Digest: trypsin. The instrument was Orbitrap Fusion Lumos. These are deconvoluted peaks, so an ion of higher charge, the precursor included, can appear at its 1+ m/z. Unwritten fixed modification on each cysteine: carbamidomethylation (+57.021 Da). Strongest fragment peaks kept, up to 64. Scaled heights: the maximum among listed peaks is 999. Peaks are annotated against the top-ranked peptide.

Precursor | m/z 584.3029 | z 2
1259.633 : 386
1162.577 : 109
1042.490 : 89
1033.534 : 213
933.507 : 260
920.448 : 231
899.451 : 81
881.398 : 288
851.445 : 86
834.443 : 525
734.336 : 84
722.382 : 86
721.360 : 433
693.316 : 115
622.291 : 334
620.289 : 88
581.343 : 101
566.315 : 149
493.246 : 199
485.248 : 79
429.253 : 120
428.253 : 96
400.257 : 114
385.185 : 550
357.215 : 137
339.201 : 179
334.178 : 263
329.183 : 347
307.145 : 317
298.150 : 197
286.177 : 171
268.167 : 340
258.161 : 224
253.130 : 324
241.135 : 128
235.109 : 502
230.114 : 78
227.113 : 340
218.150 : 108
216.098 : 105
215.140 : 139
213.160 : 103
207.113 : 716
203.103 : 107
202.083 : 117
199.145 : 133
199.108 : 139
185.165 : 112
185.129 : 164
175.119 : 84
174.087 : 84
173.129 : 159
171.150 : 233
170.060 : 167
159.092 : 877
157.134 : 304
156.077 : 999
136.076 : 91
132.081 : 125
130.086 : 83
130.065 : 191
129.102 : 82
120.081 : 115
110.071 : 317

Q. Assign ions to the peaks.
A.
y2 +CK: 307.145
y4 +SV: 493.246
y5 +E: 622.291
y6 +V: 721.360
y7 +L: 834.443
y8 +V: 933.507
b2 +SF: 235.109
b3 +V: 334.178
y1-18: 129.102
y1-17: 130.086
b4-18: 429.253
a2: 207.113
immonium F: 120.081

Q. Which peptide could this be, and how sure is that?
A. SFVLVESVCK [good]